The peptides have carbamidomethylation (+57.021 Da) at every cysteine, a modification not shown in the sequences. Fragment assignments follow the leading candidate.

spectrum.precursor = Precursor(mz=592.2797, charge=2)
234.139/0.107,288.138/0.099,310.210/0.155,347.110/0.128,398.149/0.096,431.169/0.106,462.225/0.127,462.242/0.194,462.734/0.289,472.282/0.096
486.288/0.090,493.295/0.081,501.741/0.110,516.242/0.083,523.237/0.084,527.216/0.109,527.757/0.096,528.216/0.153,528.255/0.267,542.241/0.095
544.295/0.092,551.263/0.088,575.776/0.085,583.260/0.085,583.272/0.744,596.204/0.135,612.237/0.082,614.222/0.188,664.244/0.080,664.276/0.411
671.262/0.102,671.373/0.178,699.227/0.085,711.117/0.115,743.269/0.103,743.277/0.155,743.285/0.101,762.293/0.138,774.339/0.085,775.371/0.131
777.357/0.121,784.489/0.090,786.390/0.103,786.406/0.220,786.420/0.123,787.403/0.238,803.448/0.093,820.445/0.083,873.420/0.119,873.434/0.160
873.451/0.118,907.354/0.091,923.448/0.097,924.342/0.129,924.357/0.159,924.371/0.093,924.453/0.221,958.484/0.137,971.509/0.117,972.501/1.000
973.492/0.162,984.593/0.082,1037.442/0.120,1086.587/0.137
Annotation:
398.149	b3
462.242	y7++
527.216	DTFY internal
527.757	y8++
583.272	parent-H2O++
596.204	b5-H2O
614.222	b5
671.373	y5
743.285	b6-H2O
786.406	y6
923.448	y7
924.357	b7
1037.442	b8
Sequences that fit: {"EMHDTFYLK": "confident"}
Theoretical neutral mass: 1182.5379 Da | Precursor error: +5.8 ppm | Matched intensity: 25% | Cleavages seen: 7 of 8 | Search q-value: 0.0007 | Protein: phenylalanine--tRNA ligase (NEF87_002480, A0ABY6HRR1) | Taxon: Candidatus Lokiarchaeum

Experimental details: The sample was prepared from Candidatus Lokiarchaeum ossiferum. Conditions of this sample: material: formaldehyde-crosslinked cell lysate; treatment: anti-Lokiactin antibody pull-down; extract: immunoprecipitation, on-bead digest. The proteins were cleaved with trypsin. The instrument was timsTOF HT.